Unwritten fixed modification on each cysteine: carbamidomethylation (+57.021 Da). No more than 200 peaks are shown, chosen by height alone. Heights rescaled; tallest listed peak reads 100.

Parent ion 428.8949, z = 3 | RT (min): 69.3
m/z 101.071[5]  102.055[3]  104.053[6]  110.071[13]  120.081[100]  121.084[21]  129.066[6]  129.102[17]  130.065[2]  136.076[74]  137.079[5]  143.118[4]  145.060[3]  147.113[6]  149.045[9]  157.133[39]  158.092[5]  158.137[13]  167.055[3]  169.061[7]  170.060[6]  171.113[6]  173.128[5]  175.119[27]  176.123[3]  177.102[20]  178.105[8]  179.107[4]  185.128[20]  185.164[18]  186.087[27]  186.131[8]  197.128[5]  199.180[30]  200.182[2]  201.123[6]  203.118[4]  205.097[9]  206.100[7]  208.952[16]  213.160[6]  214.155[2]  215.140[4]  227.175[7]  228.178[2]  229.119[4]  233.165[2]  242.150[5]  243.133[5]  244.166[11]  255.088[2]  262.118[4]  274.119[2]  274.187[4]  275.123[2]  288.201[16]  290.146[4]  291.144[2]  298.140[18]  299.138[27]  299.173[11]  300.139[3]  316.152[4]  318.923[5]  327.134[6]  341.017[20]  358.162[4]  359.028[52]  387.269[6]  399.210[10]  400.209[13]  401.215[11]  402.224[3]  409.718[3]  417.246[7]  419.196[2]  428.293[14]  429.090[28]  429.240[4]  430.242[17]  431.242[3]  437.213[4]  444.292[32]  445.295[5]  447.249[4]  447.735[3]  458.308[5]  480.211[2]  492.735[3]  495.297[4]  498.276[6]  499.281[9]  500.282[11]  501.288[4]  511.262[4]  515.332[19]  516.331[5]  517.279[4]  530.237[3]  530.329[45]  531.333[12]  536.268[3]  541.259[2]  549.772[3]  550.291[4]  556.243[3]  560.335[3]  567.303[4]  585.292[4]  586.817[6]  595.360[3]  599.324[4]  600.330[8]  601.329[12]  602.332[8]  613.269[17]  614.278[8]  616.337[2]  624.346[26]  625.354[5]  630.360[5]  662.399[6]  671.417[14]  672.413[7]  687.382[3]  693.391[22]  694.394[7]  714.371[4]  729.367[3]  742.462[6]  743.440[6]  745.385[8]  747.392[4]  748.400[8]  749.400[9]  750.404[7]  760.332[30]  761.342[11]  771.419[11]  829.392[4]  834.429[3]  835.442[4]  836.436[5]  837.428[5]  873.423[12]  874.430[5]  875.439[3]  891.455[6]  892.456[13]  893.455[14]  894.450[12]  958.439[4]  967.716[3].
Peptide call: ILGQIFGHEDR - confident, 99%
Calculated mass: 1283.6622 Da | Precursor error: +0.5 ppm | Share of listed intensity explained: 22% | Bonds covered: 7 of 10 | Observed mass: 1283.663 Da | Residues whose order the peaks leave open: G3-Q4, H8-E9
Ions assigned:
120.081	F immonium
199.180	a2
760.332	y6
175.119	y1
121.084	F immonium 13C
613.269	y5
110.071	H immonium
873.423	y7
299.173	int. LGQ
761.342	y6 13C
614.278	y5 13C
227.175	b2
158.092	y1-NH3
874.430	y7 13C
101.071	Q immonium
290.146	y2
437.213	y7++
556.243	y4
176.123	y1 13C
102.055	E immonium
875.439	y7 13C2
492.735	y8-NH3++
228.178	b2 13C
200.182	a2 13C
Likely co-fragmented peptide: LGRPAEFAGLVR [z=3] - b2 171.113, y2 274.187, y3 387.269, y4 444.292, y5 515.332, b6 624.346, y6 662.399, b7 771.419

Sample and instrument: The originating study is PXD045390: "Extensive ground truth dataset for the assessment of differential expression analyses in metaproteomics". Cleavage enzyme: trypsin. The instrument was Orbitrap Exploris 480, and the fragmentation method was HCD.